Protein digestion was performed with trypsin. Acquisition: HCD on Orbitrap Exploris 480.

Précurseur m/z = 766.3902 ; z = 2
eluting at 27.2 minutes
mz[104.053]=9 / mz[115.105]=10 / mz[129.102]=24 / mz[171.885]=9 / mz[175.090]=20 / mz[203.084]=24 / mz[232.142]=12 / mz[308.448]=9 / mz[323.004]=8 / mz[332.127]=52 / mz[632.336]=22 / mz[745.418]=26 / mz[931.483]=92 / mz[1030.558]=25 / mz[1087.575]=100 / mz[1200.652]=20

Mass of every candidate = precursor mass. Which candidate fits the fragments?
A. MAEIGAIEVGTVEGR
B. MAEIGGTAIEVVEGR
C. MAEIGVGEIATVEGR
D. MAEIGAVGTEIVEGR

MAEIGVGEIATVEGR, option C. Matched fragment ions of the b and y series: 6 for A, 6 for B, 9 for C and 6 for D.

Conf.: high, 99%
Marked peaks: 104.05 [imm. M] | 175.09 [a2] | 203.08 [b2] | 232.14 [y2] | 332.13 [b3] | 632.34 [y6] | 745.42 [y7] | 931.48 [y9] | 1030.56 [y10] | 1087.58 [y11] | 1200.65 [y12]